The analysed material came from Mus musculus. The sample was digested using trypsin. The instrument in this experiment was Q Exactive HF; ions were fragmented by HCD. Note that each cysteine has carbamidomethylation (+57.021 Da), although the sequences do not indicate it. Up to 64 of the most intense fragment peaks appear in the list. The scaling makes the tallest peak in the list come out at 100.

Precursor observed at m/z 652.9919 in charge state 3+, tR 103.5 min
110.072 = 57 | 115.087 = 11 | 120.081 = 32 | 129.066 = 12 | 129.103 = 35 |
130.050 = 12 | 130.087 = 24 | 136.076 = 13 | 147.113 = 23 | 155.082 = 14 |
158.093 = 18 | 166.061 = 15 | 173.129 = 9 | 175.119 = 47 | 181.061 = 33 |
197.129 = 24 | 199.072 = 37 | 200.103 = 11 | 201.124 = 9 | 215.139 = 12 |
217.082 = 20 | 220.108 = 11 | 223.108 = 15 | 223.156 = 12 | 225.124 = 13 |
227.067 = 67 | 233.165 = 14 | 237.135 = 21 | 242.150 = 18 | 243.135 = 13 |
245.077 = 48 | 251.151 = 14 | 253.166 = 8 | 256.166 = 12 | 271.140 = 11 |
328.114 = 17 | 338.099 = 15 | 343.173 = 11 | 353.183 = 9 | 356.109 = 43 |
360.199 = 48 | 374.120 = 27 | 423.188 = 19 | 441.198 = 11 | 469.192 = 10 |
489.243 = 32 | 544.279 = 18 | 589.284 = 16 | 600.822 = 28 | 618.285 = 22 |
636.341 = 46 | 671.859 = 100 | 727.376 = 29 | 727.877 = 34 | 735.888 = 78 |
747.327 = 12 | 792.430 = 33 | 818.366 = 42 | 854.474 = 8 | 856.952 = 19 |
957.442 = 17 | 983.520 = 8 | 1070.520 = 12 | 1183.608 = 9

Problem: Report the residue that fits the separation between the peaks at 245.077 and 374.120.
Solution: The gap is 129.043, which matches glutamate (E), residue mass 129.043.

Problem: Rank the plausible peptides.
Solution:
1. EDELQAALLRAEEEGGAR (confident, 99%)

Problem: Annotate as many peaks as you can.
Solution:
129.066  int. GA
158.093  y1-NH3
175.119  y1
200.103  int. QA
215.139  int. EL-CO
217.082  a2
225.124  int. EL-H2O
227.067  b2-H2O
242.150  int. LQ
243.135  int. EL
245.077  b2
256.166  int. AAL
271.140  int. QAA
343.173  y4-NH3
356.109  b3-H2O
360.199  y4
374.120  b3
469.192  b4-H2O
489.243  y5
544.279  y10(2+)
600.822  y11(2+)
618.285  y6
636.341  y12(2+)
671.859  y13(2+)
727.376  y14-NH3(2+)
727.877  y14-NH3(2+) M+1
735.888  y14(2+)
747.327  y7
792.430  y15(2+)
818.366  y8
856.952  y16(2+)
957.442  y9-NH3
1070.520  y10-NH3
1183.608  y11-NH3

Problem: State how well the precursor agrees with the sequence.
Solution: Calculated m/z: 652.9922; error: -0.5 ppm.

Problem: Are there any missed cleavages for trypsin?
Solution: Total missed: 1 (after R10).

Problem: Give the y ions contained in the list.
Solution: y1, y4, y5, y6, y7, y8, y10, y11, y12, y13, y14, y15 and y16.

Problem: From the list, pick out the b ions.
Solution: b2 and b3.